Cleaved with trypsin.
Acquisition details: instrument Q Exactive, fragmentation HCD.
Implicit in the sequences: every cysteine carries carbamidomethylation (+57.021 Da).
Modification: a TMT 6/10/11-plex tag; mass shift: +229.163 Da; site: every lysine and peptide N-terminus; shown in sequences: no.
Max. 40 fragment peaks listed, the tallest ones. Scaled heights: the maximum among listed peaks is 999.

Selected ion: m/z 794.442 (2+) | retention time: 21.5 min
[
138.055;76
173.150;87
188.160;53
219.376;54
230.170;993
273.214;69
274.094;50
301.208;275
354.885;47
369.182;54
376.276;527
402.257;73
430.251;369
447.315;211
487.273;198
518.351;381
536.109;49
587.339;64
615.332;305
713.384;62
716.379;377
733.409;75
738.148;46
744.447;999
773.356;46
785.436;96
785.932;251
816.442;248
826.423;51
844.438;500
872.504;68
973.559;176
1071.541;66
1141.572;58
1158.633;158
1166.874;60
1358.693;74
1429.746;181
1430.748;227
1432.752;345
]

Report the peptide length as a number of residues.
The peptide is 11 residues long.

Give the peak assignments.
- tag ion, 230.170
- a1, 273.214
- b1, 301.208
- y1, 376.276
- a2, 402.257
- b2, 430.251
- y2, 447.315
- b3, 487.273
- y3, 518.351
- a4, 587.339
- b4, 615.332
- b5, 716.379
- y5, 744.447
- p-H2O²⁺, 785.436
- p-NH3²⁺, 785.932
- a6, 816.442
- b6-H2O, 826.423
- b6, 844.438
- y6, 872.504
- y7, 973.559
- b9, 1141.572
- y9, 1158.633

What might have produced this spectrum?
AEGQTQPEAAK
Assignment confidence: high, 99%
Other candidates: n/a

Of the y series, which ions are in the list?
y1, y2, y3, y5, y6, y7 and y9.